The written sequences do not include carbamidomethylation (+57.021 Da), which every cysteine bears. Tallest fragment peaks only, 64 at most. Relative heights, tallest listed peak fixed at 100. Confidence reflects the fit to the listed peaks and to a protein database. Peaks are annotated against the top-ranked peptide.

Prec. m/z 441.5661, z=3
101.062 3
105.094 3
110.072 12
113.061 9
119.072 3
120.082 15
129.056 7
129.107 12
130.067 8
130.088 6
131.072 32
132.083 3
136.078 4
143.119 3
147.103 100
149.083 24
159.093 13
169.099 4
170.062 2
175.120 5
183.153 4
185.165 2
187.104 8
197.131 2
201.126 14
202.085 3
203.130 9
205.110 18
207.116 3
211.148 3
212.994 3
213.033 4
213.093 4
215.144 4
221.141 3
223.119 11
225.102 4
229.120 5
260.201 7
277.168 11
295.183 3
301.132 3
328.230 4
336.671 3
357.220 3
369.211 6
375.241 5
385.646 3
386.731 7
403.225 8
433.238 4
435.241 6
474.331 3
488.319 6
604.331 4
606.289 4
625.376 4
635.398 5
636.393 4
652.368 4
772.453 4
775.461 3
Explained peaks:
  110.072 H immonium
  120.082 F immonium
  136.078 Y immonium
  159.093 W immonium
  175.120 y1
  202.085 b2
  357.220 y3-18
  375.241 y3
  386.731 y6^2+
  488.319 y4
  635.398 y5
  772.453 y6
Putative peptide: SNWYHFLVTR
Assignment confidence: high
Close rivals: -
Modifications: none
Theoretical neutral mass: 1321.6568 Da
Error: +14.9 ppm
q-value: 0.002
Protein match: Nuclear pore complex protein Nup85 (NUP85, Q9BW27)
Taxon: Homo sapiens
Precursor neutral mass: 1321.676 Da
Order not shown by the fragments: S1-N2, W3-Y4, V8-T9

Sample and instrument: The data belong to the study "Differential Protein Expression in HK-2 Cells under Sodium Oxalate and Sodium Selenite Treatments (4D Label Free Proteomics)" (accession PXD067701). organism=Homo sapiens. Conditions of this sample: strain: HK-2; material: cells. The protein sample was treated with trypsin for digestion. For these measurements the instrument was Q Exactive and fragmentation was done by HCD.